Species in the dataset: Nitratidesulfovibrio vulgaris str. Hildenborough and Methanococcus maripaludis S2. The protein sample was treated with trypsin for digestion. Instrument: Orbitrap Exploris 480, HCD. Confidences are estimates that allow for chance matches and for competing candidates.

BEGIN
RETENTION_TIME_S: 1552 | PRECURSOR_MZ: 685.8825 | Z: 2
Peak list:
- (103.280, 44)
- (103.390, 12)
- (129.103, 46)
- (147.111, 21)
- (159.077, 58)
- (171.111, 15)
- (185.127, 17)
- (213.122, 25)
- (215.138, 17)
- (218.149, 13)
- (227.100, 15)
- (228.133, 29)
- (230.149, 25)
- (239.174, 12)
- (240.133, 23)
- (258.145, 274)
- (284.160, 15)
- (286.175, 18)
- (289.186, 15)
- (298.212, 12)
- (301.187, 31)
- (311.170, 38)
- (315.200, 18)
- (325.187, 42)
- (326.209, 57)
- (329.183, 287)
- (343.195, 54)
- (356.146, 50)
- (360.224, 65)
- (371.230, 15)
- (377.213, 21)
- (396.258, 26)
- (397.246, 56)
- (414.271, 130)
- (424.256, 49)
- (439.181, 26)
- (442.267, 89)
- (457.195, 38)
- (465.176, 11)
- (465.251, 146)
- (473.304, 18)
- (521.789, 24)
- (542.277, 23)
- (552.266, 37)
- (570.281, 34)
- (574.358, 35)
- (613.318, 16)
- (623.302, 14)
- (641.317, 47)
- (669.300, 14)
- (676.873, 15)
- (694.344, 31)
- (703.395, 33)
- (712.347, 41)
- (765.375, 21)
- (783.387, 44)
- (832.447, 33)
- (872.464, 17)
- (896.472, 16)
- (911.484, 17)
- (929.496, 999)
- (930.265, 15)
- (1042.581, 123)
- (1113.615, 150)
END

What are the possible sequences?
- TGVALPEETIAAAK	high

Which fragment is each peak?
m/z 929.50: y9
m/z 329.18: b4
m/z 258.15: b3
m/z 1113.62: y11
m/z 465.25: y9++
m/z 414.27: a5
m/z 1042.58: y10
m/z 442.27: b5
m/z 360.22: y4
m/z 159.08: b2
m/z 343.20: y4-NH3
m/z 356.15: internal PEE
m/z 424.26: b5-H2O
m/z 641.32: internal PEETIA
m/z 129.10: y1-H2O
m/z 457.20: internal PEET
m/z 311.17: b4-H2O
m/z 574.36: y6
m/z 570.28: internal PEETI
m/z 703.40: y7
m/z 832.45: y8
m/z 301.19: a4
m/z 228.13: internal GVA
m/z 230.15: a3
m/z 521.79: y10++
m/z 240.13: b3-H2O
m/z 147.11: y1
m/z 473.30: y5
m/z 286.18: internal TIA
m/z 215.14: internal TI
m/z 185.13: internal AL
m/z 911.48: y9-H2O
m/z 676.87: p-H2O++
m/z 289.19: y3
m/z 171.11: internal VA
m/z 218.15: y2

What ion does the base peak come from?
The peak at m/z 929.496 comes from y9, that is, the last 9 residues (PEETIAAAK), charge 1+.

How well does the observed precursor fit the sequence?
Against the calculated m/z of 685.8799, the error is +3.8 ppm.

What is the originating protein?
3-isopropylmalate dehydrogenase (leuB, Q6LZT4, Methanococcus maripaludis), residues 46 to 59.